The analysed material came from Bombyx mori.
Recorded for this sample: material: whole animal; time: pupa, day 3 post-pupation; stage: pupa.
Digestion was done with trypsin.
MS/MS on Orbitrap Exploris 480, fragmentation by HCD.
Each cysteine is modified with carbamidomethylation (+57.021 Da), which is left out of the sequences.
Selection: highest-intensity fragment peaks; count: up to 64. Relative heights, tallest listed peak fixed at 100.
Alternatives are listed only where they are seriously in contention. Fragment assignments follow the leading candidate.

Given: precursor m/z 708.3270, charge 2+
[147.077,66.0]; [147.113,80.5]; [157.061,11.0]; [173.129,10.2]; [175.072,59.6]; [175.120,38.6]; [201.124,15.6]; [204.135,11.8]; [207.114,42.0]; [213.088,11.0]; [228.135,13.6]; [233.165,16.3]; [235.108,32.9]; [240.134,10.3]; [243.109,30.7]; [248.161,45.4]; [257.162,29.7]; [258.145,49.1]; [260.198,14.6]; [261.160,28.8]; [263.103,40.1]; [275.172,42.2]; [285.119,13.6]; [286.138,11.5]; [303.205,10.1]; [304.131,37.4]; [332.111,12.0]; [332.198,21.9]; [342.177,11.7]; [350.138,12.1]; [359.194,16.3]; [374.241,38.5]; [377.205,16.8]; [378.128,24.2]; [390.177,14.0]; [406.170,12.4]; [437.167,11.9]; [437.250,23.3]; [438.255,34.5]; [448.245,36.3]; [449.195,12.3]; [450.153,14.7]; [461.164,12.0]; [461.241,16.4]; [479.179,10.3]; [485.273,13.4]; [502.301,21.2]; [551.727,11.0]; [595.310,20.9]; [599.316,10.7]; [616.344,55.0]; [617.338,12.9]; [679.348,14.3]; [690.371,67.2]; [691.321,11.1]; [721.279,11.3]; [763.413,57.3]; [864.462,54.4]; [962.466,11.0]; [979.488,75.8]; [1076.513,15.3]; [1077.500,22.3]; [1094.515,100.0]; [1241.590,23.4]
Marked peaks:
mz,ion
147.077,a2
147.113,y1
157.061,b2-H2O
175.072,b2
207.114,internal SF-CO
228.135,internal QV
235.108,internal SF
243.109,internal NQ
257.162,y2-H2O
258.145,y2-NH3
263.103,internal FD
275.172,y2
304.131,b3-H2O
332.111,internal DDT
342.177,internal NQV
350.138,internal SFD
374.241,y3
378.128,internal FDD
390.177,internal FNQ
437.167,b4
479.179,internal FDDT
485.273,y4-NH3
502.301,y4
599.316,y5-NH3
616.344,y5
763.413,y6
864.462,y7
962.466,y8-NH3
979.488,y8
1076.513,y9-H2O
1094.515,y9
1241.590,y10
Candidates, best first:
  SSFDDTFNQVQK	very high
Modifications: none | Formula: C61H90N16O23 | Monoisotopic mass: 1414.6365 Da | Mass error: +2.1 ppm | Backbone bonds with an ion: 10 of 11 | Neutral mass: 1414.639 Da